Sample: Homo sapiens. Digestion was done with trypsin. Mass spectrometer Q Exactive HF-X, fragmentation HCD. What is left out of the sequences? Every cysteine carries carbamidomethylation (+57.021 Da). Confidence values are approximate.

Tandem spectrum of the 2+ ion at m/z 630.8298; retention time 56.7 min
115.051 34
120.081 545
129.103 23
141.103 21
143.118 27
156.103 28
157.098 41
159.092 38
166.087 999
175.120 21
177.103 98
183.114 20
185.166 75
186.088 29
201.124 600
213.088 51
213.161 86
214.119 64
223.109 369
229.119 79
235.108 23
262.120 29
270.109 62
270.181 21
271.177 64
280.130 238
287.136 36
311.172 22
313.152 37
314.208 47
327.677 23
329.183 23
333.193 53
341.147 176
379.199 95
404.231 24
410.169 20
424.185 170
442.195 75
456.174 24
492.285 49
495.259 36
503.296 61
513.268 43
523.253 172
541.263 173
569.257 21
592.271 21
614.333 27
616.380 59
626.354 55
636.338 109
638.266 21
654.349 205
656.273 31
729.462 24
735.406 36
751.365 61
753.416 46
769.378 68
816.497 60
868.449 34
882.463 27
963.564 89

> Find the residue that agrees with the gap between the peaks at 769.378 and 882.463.
The spacing of 113.085 matches leucine or isoleucine (L/I), whose residue mass is 113.084.

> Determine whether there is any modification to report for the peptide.
No modifications to list.

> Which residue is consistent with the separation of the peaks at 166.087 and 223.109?
Measured gap 57.022 versus residue mass 57.021: a match to glycine (G).

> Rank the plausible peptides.
1) DIPDGATVLVGGF, 0.99

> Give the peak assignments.
* 166.087 = y1
* 201.124 = a2
* 120.081 = F immonium
* 223.109 = y2
* 280.130 = y3
* 341.147 = int PDGA
* 541.263 = a6
* 379.199 = y4
* 213.161 = int VL
* 229.119 = b2
* 442.195 = int PDGAT
* 185.166 = int VL-CO
* 769.378 = b8
* 214.119 = int VGG
* 270.109 = int PDG
* 751.365 = b8-H2O
* 213.088 = int PD
* 492.285 = y5
* 314.208 = int TVL
* 157.098 = int VG
* 115.051 = int GG
* 262.120 = y3-H2O
* 882.463 = b9
* 329.183 = int GATV
* 129.103 = int VG-CO
* 569.257 = b6
* 270.181 = int LVG

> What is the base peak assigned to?
The ion at m/z 166.087 is y1, corresponding to the last residue (F), charge 1+.